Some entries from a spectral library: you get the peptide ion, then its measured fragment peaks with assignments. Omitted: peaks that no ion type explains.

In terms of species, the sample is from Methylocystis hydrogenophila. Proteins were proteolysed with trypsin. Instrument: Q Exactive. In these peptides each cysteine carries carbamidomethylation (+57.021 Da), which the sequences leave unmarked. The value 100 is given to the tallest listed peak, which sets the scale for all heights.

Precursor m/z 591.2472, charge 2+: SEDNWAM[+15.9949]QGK
84.045 12 immonium E-H2O
84.081 28 immonium K-NH3
102.055 9 immonium E
129.102 35 y(1)-H2O
130.086 16 y(1)-NH3
147.113 21 y(1)
189.087 100 a(2)
204.134 42 y(2)
217.082 67 b(2)
314.181 9 y(3)-H2O
315.165 22 y(3)-NH3
332.108 16 b(3)
332.193 22 y(3)
359.119 24 int EDN
479.227 12 y(4)
550.266 21 y(5)
736.345 26 y(6)
850.387 13 y(7)
948.385 9 y(8)-NH3
965.413 36 y(8)
Confidence: 0.98

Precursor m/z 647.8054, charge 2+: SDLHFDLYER
110.072 97 immonium H
120.081 22 immonium F
136.076 15 immonium Y
175.119 43 y(1)
201.124 21 int DL-CO
203.066 12 b(2)
223.155 11 int LH-CO
229.118 10 int DL
251.150 20 int LH
298.140 15 b(3)-H2O
316.150 17 b(3)
425.214 23 a(4)
453.208 24 b(4)
490.235 98 y(7) 2+
546.778 20 y(8) 2+
580.310 32 y(4)
695.336 38 y(5)
842.405 100 y(6)
979.465 27 y(7)
Confidence: 0.99

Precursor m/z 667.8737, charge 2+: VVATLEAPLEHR
110.072 19 immonium H
171.149 100 a(2)
173.092 19 int AT
175.119 36 y(1)
187.144 23 int TL-CO
199.144 91 b(2)
215.139 19 int TL
270.181 32 b(3)
312.178 32 y(2)
353.219 19 b(4)-H2O
371.230 17 b(4)
524.776 11 y(9)-NH3 2+
533.289 13 y(9) 2+
559.803 11 y(10)-H2O 2+
568.809 16 y(10) 2+
651.358 92 y(5)
722.395 78 y(6)
851.437 98 y(7)
964.526 47 y(8)
1048.551 14 y(9)-NH3
1065.571 45 y(9)
1136.606 75 y(10)
Confidence: 0.99

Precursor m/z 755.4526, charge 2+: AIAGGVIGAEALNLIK
129.102 8 y(1)-H2O
147.113 8 y(1)
157.134 61 a(2)
185.128 49 b(2)
186.087 9 int AGG
214.119 8 int GGV
256.165 11 b(3)
260.197 7 y(2)
285.156 33 int AGGV
299.171 7 int ALN
342.214 11 a(5)
370.208 16 b(5)
441.282 31 a(6)
469.277 37 b(6)
487.324 15 y(4)
600.408 8 y(5)
671.446 11 y(6)
800.487 14 y(7)
871.525 16 y(8)
928.546 100 y(9)
1041.630 80 y(10)
1140.700 9 y(11)
1197.718 12 y(12)
1254.742 21 y(13)
1325.779 23 y(14)
Confidence: 0.99